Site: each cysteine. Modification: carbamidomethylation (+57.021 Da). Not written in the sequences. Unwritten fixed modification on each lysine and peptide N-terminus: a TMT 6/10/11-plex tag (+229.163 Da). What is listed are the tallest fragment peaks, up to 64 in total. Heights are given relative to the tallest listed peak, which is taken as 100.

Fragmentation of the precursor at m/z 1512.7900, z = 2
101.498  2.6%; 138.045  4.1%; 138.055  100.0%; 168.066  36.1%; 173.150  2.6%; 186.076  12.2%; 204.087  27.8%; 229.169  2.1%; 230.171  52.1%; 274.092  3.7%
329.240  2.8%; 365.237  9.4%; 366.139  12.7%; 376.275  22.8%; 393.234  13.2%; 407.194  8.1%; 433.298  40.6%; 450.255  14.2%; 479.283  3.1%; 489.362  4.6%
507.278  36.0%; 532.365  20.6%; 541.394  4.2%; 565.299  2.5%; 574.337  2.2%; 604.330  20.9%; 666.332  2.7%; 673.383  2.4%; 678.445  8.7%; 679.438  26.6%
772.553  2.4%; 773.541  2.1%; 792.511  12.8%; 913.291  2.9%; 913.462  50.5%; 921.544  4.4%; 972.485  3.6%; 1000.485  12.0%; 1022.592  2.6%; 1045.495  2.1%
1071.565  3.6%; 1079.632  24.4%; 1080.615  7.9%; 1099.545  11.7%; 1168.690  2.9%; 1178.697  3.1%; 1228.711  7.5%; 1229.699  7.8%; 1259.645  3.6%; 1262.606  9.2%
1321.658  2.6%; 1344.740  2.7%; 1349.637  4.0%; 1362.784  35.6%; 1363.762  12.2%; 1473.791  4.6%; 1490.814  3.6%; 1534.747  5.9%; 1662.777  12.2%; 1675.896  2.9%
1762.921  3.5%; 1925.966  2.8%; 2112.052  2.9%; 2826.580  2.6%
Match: YGGPPPDSVYSGQQPSVGTEIFVGK, probability 99%
Modified residues: only the fixed ones | Molecular formula: C132[13C]8H212N30[15N]2O42 | Theoretical neutral mass: 3023.5646 Da | Protein match: Heterogeneous nuclear ribonucleoprotein Q (SYNCRIP, O60506) | Order not fixed by the main ion series: P5-D7, G12-Q13, P15-S16
Fragment ions: 230.171 tag ion; 365.237 a1; 376.275 y1; 393.234 b1; 407.194 internal-PPPD; 433.298 y2; 450.255 b2; 479.283 a3; 507.278 b3; 532.365 y3; 604.330 b4; 679.438 y4; 792.511 y5; 913.462 b7; 921.544 y6; 1000.485 b8; 1022.592 y7; 1071.565 a9; 1079.632 y8; 1099.545 b9; 1178.697 y9; 1259.645 y22 2+; 1262.606 b10; 1321.658 a11; 1349.637 b11; 1362.784 y11; 1473.791 y12-NH3; 1490.814 y12; 1534.747 b13; 1662.777 b14; 1675.896 y14; 1762.921 y15

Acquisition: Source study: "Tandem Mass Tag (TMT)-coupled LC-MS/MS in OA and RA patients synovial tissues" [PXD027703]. The sample is from Homo sapiens. Conditions of this sample: run type: fraction series; material: synovial tissue; mixed groups: rheumatoid arthritis pools and osteoarthritis pools; extract: high pH reversed-phase peptide fraction. For digestion, trypsin was used. MS instrument: Q Exactive | fragmentation: HCD.